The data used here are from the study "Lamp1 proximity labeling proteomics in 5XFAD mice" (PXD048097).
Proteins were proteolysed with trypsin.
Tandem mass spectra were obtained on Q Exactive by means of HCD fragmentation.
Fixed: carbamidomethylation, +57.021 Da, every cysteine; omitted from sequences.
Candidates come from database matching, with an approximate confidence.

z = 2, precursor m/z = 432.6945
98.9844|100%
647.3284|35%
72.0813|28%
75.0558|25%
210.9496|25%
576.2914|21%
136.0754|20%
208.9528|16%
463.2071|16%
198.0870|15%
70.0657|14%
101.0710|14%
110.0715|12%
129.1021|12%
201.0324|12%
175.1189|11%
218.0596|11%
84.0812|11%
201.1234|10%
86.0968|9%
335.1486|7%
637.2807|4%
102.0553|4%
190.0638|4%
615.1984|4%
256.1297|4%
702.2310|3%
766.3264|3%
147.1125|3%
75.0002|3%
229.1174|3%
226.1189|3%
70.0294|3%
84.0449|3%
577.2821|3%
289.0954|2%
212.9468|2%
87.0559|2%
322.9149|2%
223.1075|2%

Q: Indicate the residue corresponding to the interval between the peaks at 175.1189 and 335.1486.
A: The gap equals 160.0297 and corresponds to cysteine (C) with carbamidomethylation, which has a residue mass of 160.0306.

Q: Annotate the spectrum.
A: 647.33 [y5] | 576.29 [y4] | 463.21 [y3] | 101.07 [immonium Q] | 175.12 [y1] | 218.06 [b2] | 86.10 [immonium L/I] | 335.15 [y2] | 190.06 [a2] | 84.04 [immonium Q-NH3] | 289.10 [b3]

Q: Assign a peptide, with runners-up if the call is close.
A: GCAIQCR (prob. 0.99)

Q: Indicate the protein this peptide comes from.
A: Pyruvate carboxylase, mitochondrial (Pc, Q05920), residues 371 to 377; it is shared, with other genes numbering 1.

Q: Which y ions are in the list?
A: y1, y2, y3, y4 and y5.

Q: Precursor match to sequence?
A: The calculated m/z is 432.6944, so the error is +0.3 ppm.

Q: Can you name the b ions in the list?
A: b2 and b3.